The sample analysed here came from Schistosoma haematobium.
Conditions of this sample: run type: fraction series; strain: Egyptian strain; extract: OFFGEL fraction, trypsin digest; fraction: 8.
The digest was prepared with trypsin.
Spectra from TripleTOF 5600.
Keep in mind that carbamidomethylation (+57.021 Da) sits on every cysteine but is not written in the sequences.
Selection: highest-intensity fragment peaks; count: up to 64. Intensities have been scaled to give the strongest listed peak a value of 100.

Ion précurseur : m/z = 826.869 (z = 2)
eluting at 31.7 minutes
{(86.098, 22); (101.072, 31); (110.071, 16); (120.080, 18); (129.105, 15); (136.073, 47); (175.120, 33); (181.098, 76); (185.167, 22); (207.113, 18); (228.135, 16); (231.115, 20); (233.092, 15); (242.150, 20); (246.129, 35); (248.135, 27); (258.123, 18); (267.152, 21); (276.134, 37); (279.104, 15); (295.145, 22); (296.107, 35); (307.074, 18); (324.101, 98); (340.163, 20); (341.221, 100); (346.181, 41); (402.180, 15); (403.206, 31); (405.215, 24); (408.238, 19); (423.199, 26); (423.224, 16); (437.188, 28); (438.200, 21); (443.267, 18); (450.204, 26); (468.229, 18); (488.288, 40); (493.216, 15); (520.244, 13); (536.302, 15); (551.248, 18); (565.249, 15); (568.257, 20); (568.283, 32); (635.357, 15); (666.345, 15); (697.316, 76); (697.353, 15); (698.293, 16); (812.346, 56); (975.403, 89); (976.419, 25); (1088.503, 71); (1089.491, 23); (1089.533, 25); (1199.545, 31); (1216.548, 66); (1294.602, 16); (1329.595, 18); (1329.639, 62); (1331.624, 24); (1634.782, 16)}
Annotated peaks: b2 at 324.101, y7 at 975.403, y5 at 697.316, y8 at 1088.503, y9 at 1216.548, y10 at 1329.639, y6 at 812.346, a2 at 296.107, y1 at 175.120, y4 at 568.283, y9-NH3 at 1199.545, imm Q at 101.072, b3 at 437.188, y3-NH3 at 450.204, internal QLY at 405.215, imm L/I at 86.098, y4-NH3 at 551.248, internal CLQ at 402.180, b4 at 565.249, internal QLYD at 520.244
Leading candidate: YCLQLYDETYER
Match confidence: 0.99
Alternative assignments: n/a
Modified residues: only the fixed ones
Molecular formula: C73H105N17O25S
Intensity explained: 44%
Cleavages seen: 8 of 11
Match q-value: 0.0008